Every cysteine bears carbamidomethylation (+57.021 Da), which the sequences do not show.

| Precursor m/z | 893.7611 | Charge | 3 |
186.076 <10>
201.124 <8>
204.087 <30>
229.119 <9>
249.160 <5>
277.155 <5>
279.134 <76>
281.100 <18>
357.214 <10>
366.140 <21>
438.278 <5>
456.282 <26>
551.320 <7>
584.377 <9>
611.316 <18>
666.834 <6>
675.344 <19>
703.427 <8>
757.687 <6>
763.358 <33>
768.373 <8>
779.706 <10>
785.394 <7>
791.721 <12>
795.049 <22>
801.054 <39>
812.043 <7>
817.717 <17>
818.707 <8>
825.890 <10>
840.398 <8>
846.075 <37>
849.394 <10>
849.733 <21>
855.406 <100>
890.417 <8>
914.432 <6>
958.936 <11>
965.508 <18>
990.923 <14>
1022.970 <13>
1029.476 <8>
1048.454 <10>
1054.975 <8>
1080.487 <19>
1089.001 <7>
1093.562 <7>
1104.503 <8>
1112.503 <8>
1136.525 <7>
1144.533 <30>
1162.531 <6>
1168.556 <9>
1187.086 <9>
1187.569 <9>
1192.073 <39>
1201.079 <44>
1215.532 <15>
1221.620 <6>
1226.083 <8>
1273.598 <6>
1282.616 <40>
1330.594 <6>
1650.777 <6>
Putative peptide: VEKVKHEDQQQGEDEHQDKIYP (confident)
Formula: C114H175N33O42 | Mass error: +1.6 ppm | Share of listed intensity explained: 49% | Protein: Beta-casein (CSN2, P05814) | Organism: Homo sapiens | Order not shown by the fragments: V1-E2, H6-D8, G12-E13, K19-I20
Ions assigned:
186.076 <10> [?]
201.124 <8> [a2]
204.087 <30> [?]
229.119 <9> [b2]
249.160 <5> [internal-IY-CO]
277.155 <5> [internal-IY]
279.134 <76> [y2]
281.100 <18> [?]
357.214 <10> [b3]
366.140 <21> [?]
438.278 <5> [b4-H2O]
456.282 <26> [b4]
551.320 <7> [?]
584.377 <9> [b5]
611.316 <18> [b10²⁺]
666.834 <6> [b11-NH3²⁺]
675.344 <19> [b11²⁺]
703.427 <8> [b6-H2O]
757.687 <6> [?]
763.358 <33> [?]
768.373 <8> [b13²⁺]
779.706 <10> [?]
785.394 <7> [?]
791.721 <12> [?]
795.049 <22> [?]
801.054 <39> [?]
812.043 <7> [?]
817.717 <17> [?]
818.707 <8> [?]
825.890 <10> [b14²⁺]
840.398 <8> [?]
846.075 <37> [?]
849.394 <10> [?]
849.733 <21> [?]
855.406 <100> [?]
890.417 <8> [b15²⁺]
914.432 <6> [?]
958.936 <11> [b16²⁺]
965.508 <18> [b8]
990.923 <14> [?]
1022.970 <13> [b17²⁺]
1029.476 <8> [?]
1048.454 <10> [y17²⁺]
1054.975 <8> [?]
1080.487 <19> [b18²⁺]
1089.001 <7> [?]
1093.562 <7> [b9]
1104.503 <8> [?]
1112.503 <8> [y18²⁺]
1136.525 <7> [?]
1144.533 <30> [y9]
1162.531 <6> [?]
1168.556 <9> [?]
1187.086 <9> [?]
1187.569 <9> [?]
1192.073 <39> [b20-H2O²⁺]
1201.079 <44> [b20²⁺]
1215.532 <15> [?]
1221.620 <6> [b10]
1226.083 <8> [y20²⁺]
1273.598 <6> [b21-H2O²⁺]
1282.616 <40> [b21²⁺]
1330.594 <6> [y11]
1650.777 <6> [b14]

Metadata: Source species: Homo sapiens. Recorded for this sample: material: breast milk. Fragment ions were generated by HCD.